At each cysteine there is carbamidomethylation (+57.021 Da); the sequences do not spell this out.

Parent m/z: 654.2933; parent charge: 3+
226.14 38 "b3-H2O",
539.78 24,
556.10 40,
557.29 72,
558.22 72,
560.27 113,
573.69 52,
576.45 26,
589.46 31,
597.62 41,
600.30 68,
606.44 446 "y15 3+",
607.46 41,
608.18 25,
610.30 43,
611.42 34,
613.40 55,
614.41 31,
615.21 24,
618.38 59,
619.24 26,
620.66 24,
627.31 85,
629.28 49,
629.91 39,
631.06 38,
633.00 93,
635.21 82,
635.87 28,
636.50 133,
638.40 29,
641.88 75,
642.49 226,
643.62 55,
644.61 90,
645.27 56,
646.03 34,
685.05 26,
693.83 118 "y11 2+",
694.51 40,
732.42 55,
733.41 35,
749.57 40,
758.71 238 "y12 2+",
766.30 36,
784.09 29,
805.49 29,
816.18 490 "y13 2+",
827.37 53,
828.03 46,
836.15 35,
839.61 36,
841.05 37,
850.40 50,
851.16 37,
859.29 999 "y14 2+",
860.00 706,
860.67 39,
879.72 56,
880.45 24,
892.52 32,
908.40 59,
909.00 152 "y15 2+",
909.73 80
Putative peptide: GSVSDEEM(+15.99)M(+15.99)ELREAFAK
Estimated confidence: probable, 90%
Modifications: oxidation on M8 and oxidation on M9
Molecular formula: C80H129N21O32S2
Monoisotopic mass: 1959.8554 Da
Precursor mass error: +1.4 ppm
Bonds covered: 5 of 16
Organism: Mus musculus
Measured neutral mass: 1959.858 Da
Order not fixed by the main ion series: G1-S2, E7-K17

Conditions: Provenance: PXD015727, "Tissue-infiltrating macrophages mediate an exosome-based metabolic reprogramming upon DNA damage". Sample origin: Mus musculus. The digest was prepared with trypsin. Measured on LTQ Orbitrap. MS2 resolution: low (0.5 m/z tolerance).